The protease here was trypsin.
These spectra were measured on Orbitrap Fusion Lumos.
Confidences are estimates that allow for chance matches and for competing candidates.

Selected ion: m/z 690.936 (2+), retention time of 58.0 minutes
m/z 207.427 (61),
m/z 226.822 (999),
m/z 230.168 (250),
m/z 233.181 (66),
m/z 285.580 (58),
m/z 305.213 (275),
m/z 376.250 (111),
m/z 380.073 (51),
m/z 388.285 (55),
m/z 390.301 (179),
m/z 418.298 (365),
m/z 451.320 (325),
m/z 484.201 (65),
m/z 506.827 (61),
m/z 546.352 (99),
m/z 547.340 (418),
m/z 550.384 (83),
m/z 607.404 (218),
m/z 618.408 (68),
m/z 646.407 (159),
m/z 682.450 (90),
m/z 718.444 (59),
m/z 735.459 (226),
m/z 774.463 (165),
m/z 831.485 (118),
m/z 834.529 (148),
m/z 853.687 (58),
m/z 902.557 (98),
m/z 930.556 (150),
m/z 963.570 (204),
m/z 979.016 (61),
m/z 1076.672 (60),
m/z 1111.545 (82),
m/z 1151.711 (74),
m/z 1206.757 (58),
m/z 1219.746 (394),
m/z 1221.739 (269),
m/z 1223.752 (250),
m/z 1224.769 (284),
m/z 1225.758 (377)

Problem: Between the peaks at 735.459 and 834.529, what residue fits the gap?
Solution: Observed difference: 99.070. Matching residue: valine (V). Residue mass: 99.068.

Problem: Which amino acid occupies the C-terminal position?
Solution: Lysine, K.

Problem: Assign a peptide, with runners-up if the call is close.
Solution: {"[TMTpro]-IQ[Deamidated]VQGVK[TMTpro]": "99%"}

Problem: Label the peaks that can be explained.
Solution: 547.340 b2+ | 418.298 b1+ | 451.320 y1+ | 305.213 whole tag | 735.459 y4+ | 607.404 y3+ | 963.570 y6+ | 390.301 a1+ | 774.463 b4+ | 646.407 b3+ | 930.556 b6+ | 834.529 y5+ | 831.485 b5+ | 902.557 a6+ | 550.384 y2+ | 618.408 a3+ | 718.444 y4-NH3+